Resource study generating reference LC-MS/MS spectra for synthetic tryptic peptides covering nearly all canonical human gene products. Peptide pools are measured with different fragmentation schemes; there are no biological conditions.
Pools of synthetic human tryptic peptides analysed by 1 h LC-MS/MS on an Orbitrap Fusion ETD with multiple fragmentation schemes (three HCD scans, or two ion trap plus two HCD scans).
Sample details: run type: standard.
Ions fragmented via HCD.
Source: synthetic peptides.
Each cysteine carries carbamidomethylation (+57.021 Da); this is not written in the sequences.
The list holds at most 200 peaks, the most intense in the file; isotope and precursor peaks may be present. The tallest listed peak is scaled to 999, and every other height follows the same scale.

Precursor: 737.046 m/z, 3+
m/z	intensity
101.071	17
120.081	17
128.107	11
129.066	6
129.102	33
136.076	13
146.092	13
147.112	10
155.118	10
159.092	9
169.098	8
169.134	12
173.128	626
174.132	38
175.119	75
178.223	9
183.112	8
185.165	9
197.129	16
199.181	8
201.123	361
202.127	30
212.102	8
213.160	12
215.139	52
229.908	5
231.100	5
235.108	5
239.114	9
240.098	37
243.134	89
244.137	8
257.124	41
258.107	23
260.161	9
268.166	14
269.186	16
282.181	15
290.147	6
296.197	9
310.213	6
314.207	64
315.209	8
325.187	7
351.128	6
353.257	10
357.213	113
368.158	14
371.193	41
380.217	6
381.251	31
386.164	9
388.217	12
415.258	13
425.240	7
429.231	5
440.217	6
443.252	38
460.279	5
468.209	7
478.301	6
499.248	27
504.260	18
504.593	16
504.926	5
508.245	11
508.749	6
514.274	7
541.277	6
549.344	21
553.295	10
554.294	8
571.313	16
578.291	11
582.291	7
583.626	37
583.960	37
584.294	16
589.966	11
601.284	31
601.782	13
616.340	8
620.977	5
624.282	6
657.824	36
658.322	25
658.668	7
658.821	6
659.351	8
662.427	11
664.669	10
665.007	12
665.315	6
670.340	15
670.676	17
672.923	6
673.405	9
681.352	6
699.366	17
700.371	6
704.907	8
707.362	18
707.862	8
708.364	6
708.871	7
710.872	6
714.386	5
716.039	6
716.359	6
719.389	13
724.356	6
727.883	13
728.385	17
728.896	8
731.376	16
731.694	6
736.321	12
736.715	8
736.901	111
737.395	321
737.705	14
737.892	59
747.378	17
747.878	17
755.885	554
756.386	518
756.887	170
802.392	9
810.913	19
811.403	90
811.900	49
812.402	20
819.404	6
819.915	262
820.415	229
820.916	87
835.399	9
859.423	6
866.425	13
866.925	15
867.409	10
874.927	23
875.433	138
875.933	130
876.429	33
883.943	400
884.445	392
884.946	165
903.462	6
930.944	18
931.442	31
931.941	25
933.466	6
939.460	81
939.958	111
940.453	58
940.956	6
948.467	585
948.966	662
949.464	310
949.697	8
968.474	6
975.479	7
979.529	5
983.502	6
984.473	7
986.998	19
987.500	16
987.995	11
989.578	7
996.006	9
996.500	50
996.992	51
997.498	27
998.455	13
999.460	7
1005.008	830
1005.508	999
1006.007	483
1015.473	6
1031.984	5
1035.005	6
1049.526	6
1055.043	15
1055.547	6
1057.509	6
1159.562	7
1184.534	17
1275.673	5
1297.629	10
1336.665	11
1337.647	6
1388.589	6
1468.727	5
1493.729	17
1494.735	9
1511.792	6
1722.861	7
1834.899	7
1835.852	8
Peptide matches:
  TVIEQQPVLWYVFCRDR	0.99
Matched intensity: 84%
Bond coverage: 11 of 16
Order not fixed by the main ion series: T1-V2, Y11-R15
Fragment assignments:
- 101.071: Imm-Q
- 120.081: Imm-F
- 136.076: Imm-Y
- 159.092: Imm-W
- 169.134: PV-CO internal
- 173.128: a(2)
- 174.132: a(2) isotope
- 175.119: y(1)
- 183.112: b(2)-H2O
- 185.165: VI-CO internal
- 197.129: PV internal
- 201.123: b(2)
- 202.127: b(2) isotope
- 213.160: VI internal
- 215.139: IE-CO internal
- 240.098: EQ-H2O internal
- 243.134: IE internal
- 244.137: IE internal isotope
- 257.124: QQ internal
- 258.107: EQ internal
- 290.147: y(2)
- 296.197: b(3)-H2O
- 310.213: PVL internal
- 314.207: b(3)
- 315.209: b(3) isotope
- 325.187: QPV internal
- 371.193: IEQ internal
- 415.258: a(4)
- 425.240: b(4)-H2O
- 443.252: b(4)
- 499.248: IEQQ internal
- 508.245: y(7)++
- 508.749: y(7)++ isotope
- 553.295: b(5)-H2O
- 571.313: b(5)
- 601.284: y(8)++
- 601.782: y(8)++ isotope
- 657.824: y(9)++
- 658.322: y(9)++ isotope
- 658.821: y(9)++ 2nd isotope
- 659.351: PVLWY internal
- 670.340: y(15)+++
- 670.676: y(15)+++ isotope
- 681.352: b(6)-H2O
- 699.366: b(6)
- 700.371: b(6) isotope
- 707.362: y(10)++
- 707.862: y(10)++ isotope
- 708.364: y(10)++ 2nd isotope
- 708.871: y(10)++ 3rd isotope
- 731.376: parent-NH3+++
- 747.378: y(11)-NH3++
- 747.878: y(11)-NH3++ isotope
- 755.885: y(11)++
- 756.386: y(11)++ isotope
- 756.887: y(11)++ 2nd isotope
- 810.913: y(12)-H2O++
- 811.403: y(12)-NH3++
- 811.900: y(12)-NH3++ isotope
- 812.402: y(12)-NH3++ 2nd isotope
- 819.915: y(12)++
- 820.415: y(12)++ isotope
- 820.916: y(12)++ 2nd isotope
- 875.433: y(13)-NH3++
- 875.933: y(13)-NH3++ isotope
- 876.429: y(13)-NH3++ 2nd isotope
- 883.943: y(13)++
- 884.445: y(13)++ isotope
- 884.946: y(13)++ 2nd isotope
- 939.460: y(14)-H2O++
- 939.958: y(14)-NH3++
- 940.453: y(14)-NH3++ isotope
- 940.956: y(14)-NH3++ 2nd isotope
- 948.467: y(14)++
- 948.966: y(14)++ isotope
- 949.464: y(14)++ 2nd isotope
- 996.006: y(15)-H2O++
- 996.500: y(15)-NH3++
- 998.455: y(7)-NH3
- 999.460: y(7)-NH3 isotope
- 1005.008: y(15)++
- 1005.508: y(15)++ isotope
- 1006.007: y(15)++ 2nd isotope
- 1015.473: y(7)
- 1184.534: y(8)-NH3
- 1493.729: y(11)-NH3
- 1494.735: y(11)-NH3 isotope